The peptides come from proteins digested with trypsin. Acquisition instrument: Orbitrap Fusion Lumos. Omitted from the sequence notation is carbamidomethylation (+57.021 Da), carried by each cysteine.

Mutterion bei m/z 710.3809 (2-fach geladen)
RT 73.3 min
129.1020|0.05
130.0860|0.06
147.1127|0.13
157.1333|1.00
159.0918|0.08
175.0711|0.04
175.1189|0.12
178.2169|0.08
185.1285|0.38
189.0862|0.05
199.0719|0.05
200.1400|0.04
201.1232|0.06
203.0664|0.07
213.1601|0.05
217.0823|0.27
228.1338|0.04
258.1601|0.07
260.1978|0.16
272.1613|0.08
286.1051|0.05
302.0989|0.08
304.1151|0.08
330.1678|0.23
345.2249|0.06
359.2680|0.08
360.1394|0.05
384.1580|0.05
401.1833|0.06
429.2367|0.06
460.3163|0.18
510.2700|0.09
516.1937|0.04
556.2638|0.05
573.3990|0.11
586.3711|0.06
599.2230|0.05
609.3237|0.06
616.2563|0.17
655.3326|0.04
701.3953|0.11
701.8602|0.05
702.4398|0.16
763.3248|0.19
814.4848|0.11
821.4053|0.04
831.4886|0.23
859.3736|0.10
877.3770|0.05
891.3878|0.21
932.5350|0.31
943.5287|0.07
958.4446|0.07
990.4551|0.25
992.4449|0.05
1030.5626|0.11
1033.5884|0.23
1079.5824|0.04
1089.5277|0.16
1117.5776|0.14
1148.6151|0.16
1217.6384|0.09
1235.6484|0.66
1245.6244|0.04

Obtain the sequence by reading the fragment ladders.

Precursor neutral mass is 1418.747 Da (m/z 710.3809, charge state 2+).

y series from the C-terminal end, starting value H2O + H+ (19.018):
y1 147.1127: +128.0949 = K
y2 260.1978: +113.0851 = L/I
y3 359.2680: +99.0702 = V
y4 460.3163: +101.0483 = T
y5 573.3990: +113.0827 = L/I
y6 702.4398: +129.0408 = E
y7 831.4886: +129.0488 = E
y8 932.5350: +101.0464 = T
y9 1033.5884: +101.0534 = T
y10 1148.6151: +115.0267 = D
y11 1235.6484: +87.0333 = S
Delta (MH+ - last y): 184.11 = possibly A + L/I (order not shown)

b series, read from the N-terminus, starting from a proton (1.007):
b2 185.1285: +184.1212 = possibly A + L/I (order not shown)
b3 272.1613: +87.0328 = S

That gives <184.1212>SDTTEELTVLK; these steps do not settle the rest. Mass does not tell L from I, so L stands for either.

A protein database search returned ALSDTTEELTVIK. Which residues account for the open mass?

AL accounts for the 184.1212 gap (calc. 184.121).
Total: 1418.750 Da calculated, 1418.747 Da from the precursor.

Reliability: confident
Fragment assignments:
a2 157.13
y11 1235.65
b2 185.13
y8 932.54
internal DT 217.08
y7 831.49
y9 1033.59
y4 460.32
y2 260.20
y10 1148.62
y6 702.44
y1 147.11
y5 573.40
y11-H2O 1217.64
internal SDT 304.12
y3 359.27
b3 272.16
internal SD 203.07
y1-NH3 130.09
y11-H2O^2+ 609.32
internal LS 201.12
y1-H2O 129.10
internal SDT-H2O 286.11
internal TEE 360.14
internal DT-H2O 199.07
internal DT-CO 189.09
internal VI 213.16
internal SD-CO 175.07